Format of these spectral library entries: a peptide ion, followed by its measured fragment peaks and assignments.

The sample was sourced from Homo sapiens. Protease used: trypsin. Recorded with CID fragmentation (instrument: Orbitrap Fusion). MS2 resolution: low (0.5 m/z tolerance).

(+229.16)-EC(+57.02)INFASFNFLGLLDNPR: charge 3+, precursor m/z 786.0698
• 272.18: 16 y2
• 369.12: 3
• 376.29: 2
• 386.25: 31 y3
• 387.22: 3 y3 isotope
• 447.41: 3
• 483.02: 9 b6++
• 501.28: 31 y4
• 502.25: 9 y4 isotope
• 508.58: 2
• 513.29: 4
• 517.46: 4
• 526.44: 3
• 562.45: 3
• 563.51: 4
• 589.37: 2
• 590.88: 8
• 591.63: 2
• 592.41: 4
• 597.36: 3 y5-NH3
• 609.34: 2
• 614.43: 27 y5
• 615.32: 8 y5 isotope
• 632.35: 4 b3
• 648.29: 4
• 649.23: 2
• 657.08: 3
• 658.05: 3
• 666.31: 3
• 680.71: 4
• 709.35: 3
• 721.76: 4
• 722.52: 3
• 727.45: 8 y6
• 728.48: 4
• 730.63: 100 b10++
• 731.47: 25
• 732.28: 4
• 735.54: 2
• 742.45: 3
• 746.39: 4 b4
• 747.44: 4
• 749.52: 4
• 750.64: 2
• 759.48: 2
• 762.34: 4
• 766.47: 4 y7-H2O
• 767.58: 5
• 768.61: 6
• 773.53: 4
• 774.83: 7
• 777.17: 3
• 806.98: 4
• 808.56: 3
• 815.65: 41 b12++
• 816.53: 10
• 846.65: 2
• 848.30: 2
• 862.79: 3
• 863.47: 6
• 864.23: 3
• 872.25: 84 b13++
• 873.13: 16
• 888.87: 4
• 893.46: 10 b5
• 894.48: 4 b5 isotope
• 897.05: 5
• 897.72: 22 y8
• 898.59: 9 y8 isotope
• 899.54: 3
• 919.73: 2
• 920.55: 5
• 928.74: 59 b14++
• 929.56: 16
• 964.52: 29 b6
• 965.57: 13 b6 isotope
• 976.93: 4
• 977.62: 5
• 982.58: 2
• 985.75: 6
• 986.60: 7
• 1029.51: 2
• 1033.59: 4
• 1034.75: 7
• 1035.60: 4
• 1043.32: 31 b16++
• 1043.98: 8
• 1044.58: 9 y9
• 1045.69: 2 y9 isotope
• 1051.58: 5 b7
• 1052.64: 4 b7 isotope
• 1098.14: 3
• 1158.68: 5 y10
• 1159.67: 2 y10 isotope
• 1198.59: 5 b8
• 1312.72: 3 b9
• 1313.71: 2 b9 isotope
• 1460.69: 3
• 1572.92: 5 b11
• 1573.88: 2 b11 isotope
Confidence in the match: high, 99%

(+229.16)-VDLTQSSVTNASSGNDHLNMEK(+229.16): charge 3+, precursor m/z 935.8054
• 376.15: 30 y1 or y4++
• 444.37: 30 b2
• 491.81: 18
• 505.51: 27 y2 or y12-H2O+++
• 560.35: 26
• 606.23: 16
• 615.06: 20
• 636.48: 29 y3
• 646.42: 23
• 659.14: 20
• 673.46: 41 b11++
• 708.58: 19
• 715.27: 18
• 750.39: 49 y4
• 766.63: 23 y12++
• 767.35: 20
• 786.66: 17 b5
• 798.45: 22
• 802.09: 22
• 816.29: 20
• 822.45: 23
• 823.31: 33 y13++
• 824.05: 18
• 825.17: 22
• 848.81: 18
• 860.29: 24
• 863.48: 41 y5
• 864.45: 23 y5 isotope
• 873.23: 27
• 874.27: 18
• 889.05: 19
• 890.06: 39
• 890.70: 16
• 894.63: 28 b16-H2O++
• 895.81: 26
• 902.58: 17
• 903.30: 31 b16++
• 904.30: 31
• 905.43: 20
• 907.16: 37
• 913.89: 90
• 914.72: 18
• 918.04: 73
• 920.82: 17
• 924.25: 100
• 926.72: 19
• 927.62: 15
• 929.72: 16
• 953.11: 15
• 960.53: 17 b7
• 966.83: 16
• 972.05: 55 b17++
• 988.66: 17
• 1000.55: 24 y6
• 1001.69: 18 y6 isotope
• 1007.55: 23
• 1008.67: 19
• 1017.30: 21
• 1027.63: 34
• 1028.66: 35 b18++
• 1032.06: 16
• 1033.47: 29
• 1046.23: 18
• 1048.27: 22
• 1049.47: 22
• 1061.33: 17
• 1067.33: 15
• 1085.35: 17
• 1086.10: 16
• 1093.31: 15
• 1094.55: 33
• 1095.63: 20
• 1120.33: 16
• 1122.06: 23
• 1128.26: 16
• 1134.62: 29
• 1161.23: 17
• 1178.97: 22
• 1181.25: 16
• 1182.39: 33
• 1194.71: 16
• 1207.00: 15
• 1215.36: 30
• 1216.64: 15
• 1224.53: 15
• 1240.28: 19
• 1290.73: 23
• 1310.55: 27
• 1315.74: 20
• 1325.50: 37
• 1345.77: 29 b11
• 1346.77: 17 b11 isotope
• 1373.72: 16 y10
• 1483.61: 15
• 1553.88: 19
• 1555.09: 20
• 1624.82: 21
• 1641.89: 17
• 1711.87: 20
• 1713.79: 34
Confidence in the match: high, 99%

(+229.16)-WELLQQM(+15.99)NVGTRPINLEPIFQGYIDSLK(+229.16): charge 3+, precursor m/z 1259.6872
• 376.34: 2
• 545.32: 2
• 576.44: 9 y3
• 577.49: 2 y3 isotope
• 658.37: 3 b3
• 755.38: 3
• 771.36: 1
• 819.82: 2
• 899.47: 2 b5
• 900.36: 2
• 905.07: 1
• 924.74: 2
• 934.39: 2
• 970.08: 2
• 989.07: 2
• 1024.67: 5 y7
• 1026.62: 2
• 1103.19: 9
• 1114.97: 2
• 1117.20: 3
• 1135.25: 13
• 1136.46: 2
• 1153.83: 2
• 1167.60: 2
• 1187.35: 1
• 1194.84: 3
• 1196.53: 10
• 1207.75: 2
• 1208.46: 1
• 1210.67: 2
• 1215.68: 3
• 1219.94: 2
• 1222.74: 2
• 1224.78: 3
• 1232.88: 18
• 1233.86: 8
• 1239.07: 100
• 1239.96: 24
• 1240.87: 3
• 1263.52: 2
• 1297.30: 1
• 1299.86: 7 y9
• 1300.97: 2 y9 isotope
• 1303.15: 2
• 1324.76: 2
• 1343.90: 2
• 1345.31: 2
• 1368.89: 3
• 1376.83: 1
• 1378.00: 5
• 1387.66: 2 b9
• 1399.88: 2
• 1408.47: 2
• 1415.78: 4
• 1426.86: 2
• 1439.95: 2
• 1441.14: 2
• 1453.77: 2
• 1456.10: 3
• 1457.93: 2
• 1464.15: 1
• 1469.01: 2
• 1485.59: 2
• 1488.27: 2
• 1496.42: 1
• 1499.23: 2
• 1505.17: 1
• 1509.90: 4 y11
• 1510.95: 6
• 1511.97: 2
• 1512.94: 3
• 1529.35: 2
• 1544.42: 2
• 1545.18: 7
• 1545.83: 2
• 1561.63: 2
• 1569.96: 2
• 1570.75: 3
• 1585.71: 2
• 1586.45: 1
• 1594.05: 1
• 1597.09: 5
• 1602.11: 16
• 1602.89: 5
• 1603.99: 2
• 1606.03: 2
• 1618.11: 3
• 1622.71: 1
• 1650.07: 4
• 1681.63: 2 y27++
• 1682.52: 3
• 1702.91: 2
• 1755.80: 2
• 1779.51: 2
• 1780.42: 5
• 1804.37: 1
• 1812.39: 2
• 1813.17: 3
• 1813.85: 2
• 1839.78: 2
Confidence in the match: high, 99%

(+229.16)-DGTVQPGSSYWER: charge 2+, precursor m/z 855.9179
• 345.15: 17 b1
• 393.22: 3
• 402.17: 3 b2
• 459.26: 5
• 473.26: 4 y3-NH3
• 475.27: 10 a3
• 485.27: 3 b3-H2O
• 490.21: 3 y3
• 503.30: 23 b3
• 504.29: 3 b3 isotope
• 530.32: 3
• 558.28: 3
• 574.34: 10 a4
• 575.29: 4
• 584.30: 5 b4-H2O
• 585.29: 3
• 601.52: 3
• 602.33: 31 b4
• 603.32: 4 b4 isotope
• 619.48: 9
• 620.51: 4
• 621.42: 29
• 653.29: 5 y4
• 702.47: 11 a5
• 703.35: 3
• 712.35: 5 b5-H2O
• 729.57: 3
• 730.42: 100 b5
• 731.40: 21 b5 isotope
• 740.40: 6 y5
• 748.57: 4
• 749.43: 8
• 753.46: 2
• 771.07: 2
• 791.49: 3
• 807.40: 3
• 817.39: 3
• 821.52: 3
• 823.38: 3
• 825.22: 6
• 827.27: 5
• 829.27: 4
• 831.90: 4
• 833.83: 19
• 834.61: 12
• 835.44: 5
• 837.76: 6
• 838.54: 7
• 840.61: 8
• 841.47: 2
• 844.33: 3
• 847.14: 38 parent-H2O++
• 847.96: 5
• 862.48: 3
• 884.42: 8 y7
• 903.24: 4
• 921.52: 7
• 936.31: 4
• 943.58: 3
• 946.55: 2
• 953.30: 4
• 963.50: 9 y8-H2O
• 964.41: 7
• 971.55: 9 b8
• 981.51: 99 y8
• 982.52: 27 y8 isotope
• 1033.70: 3
• 1040.59: 3 b9-H2O
• 1058.55: 6 b9
• 1074.51: 7
• 1088.82: 2
• 1091.56: 29 y9-H2O
• 1092.48: 18
• 1093.54: 5
• 1109.51: 26 y9
• 1110.51: 8 y9 isotope
• 1193.52: 2
• 1203.65: 3 b10-H2O
• 1206.65: 3
• 1208.60: 17 y10
• 1209.60: 8 y10 isotope
• 1221.62: 5 b10
• 1222.65: 4 b10 isotope
• 1309.74: 4 y11
• 1319.78: 5
• 1348.84: 2
• 1366.71: 37 y12
• 1367.67: 18 y12 isotope
• 1407.68: 4 b11
• 1481.71: 6
• 1482.75: 7
• 1518.68: 2 b12-H2O
• 1536.73: 18 b12
• 1537.81: 10 b12 isotope
• 1552.77: 6
• 1553.78: 17
• 1554.77: 16
• 1555.74: 10
• 1556.72: 11
• 1557.76: 6
Confidence in the match: high, 99%

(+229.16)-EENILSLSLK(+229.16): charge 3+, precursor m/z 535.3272
• 173.11: 4
• 201.17: 3
• 288.78: 13 y3++
• 336.39: 5
• 339.48: 3
• 345.32: 4
• 358.36: 32 y1-H2O or b4++
• 359.25: 3
• 375.35: 5
• 376.34: 95 y1
• 377.29: 13 y1 isotope
• 387.79: 4
• 392.94: 6
• 433.34: 11
• 434.40: 3
• 444.51: 5
• 445.43: 3
• 454.22: 3
• 461.93: 3
• 463.36: 3
• 472.47: 4
• 473.31: 5
• 474.43: 3
• 476.34: 3
• 477.40: 3
• 481.75: 3
• 483.69: 9
• 484.71: 4
• 489.46: 26 y2
• 490.43: 6 y2 isotope
• 494.47: 4
• 498.23: 5
• 503.43: 4
• 504.22: 3
• 505.42: 6
• 506.59: 3
• 513.27: 7
• 514.63: 5
• 515.60: 3
• 517.38: 9
• 518.49: 7
• 519.78: 15
• 520.42: 9
• 521.52: 90
• 522.32: 18
• 523.28: 13
• 524.05: 6
• 526.09: 19
• 526.96: 22
• 528.27: 3
• 544.45: 40
• 545.49: 4
• 547.52: 3
• 548.43: 10
• 549.57: 4
• 550.54: 45
• 551.43: 6
• 558.47: 7
• 572.83: 12
• 575.58: 3
• 576.46: 46 y3
• 577.52: 10 y3 isotope
• 581.36: 4
• 582.01: 59
• 582.66: 71
• 586.43: 8
• 588.19: 46
• 589.16: 6
• 608.05: 3
• 610.54: 3
• 611.40: 3
• 614.58: 3
• 615.59: 4
• 636.43: 4
• 637.31: 4
• 652.17: 3
• 654.41: 3
• 660.38: 3
• 667.54: 3
• 668.49: 33
• 669.46: 8
• 671.49: 4
• 672.56: 3
• 673.61: 5
• 677.56: 4
• 678.48: 4
• 711.04: 5
• 715.55: 9 b4
• 716.43: 4 b4 isotope
• 725.03: 100
• 726.14: 21
• 775.53: 3
• 781.58: 49
• 782.58: 15
• 816.10: 63
• 817.21: 12
• 825.07: 20
• 826.15: 5
• 888.60: 17
• 889.60: 6
Confidence in the match: fairly high, 95%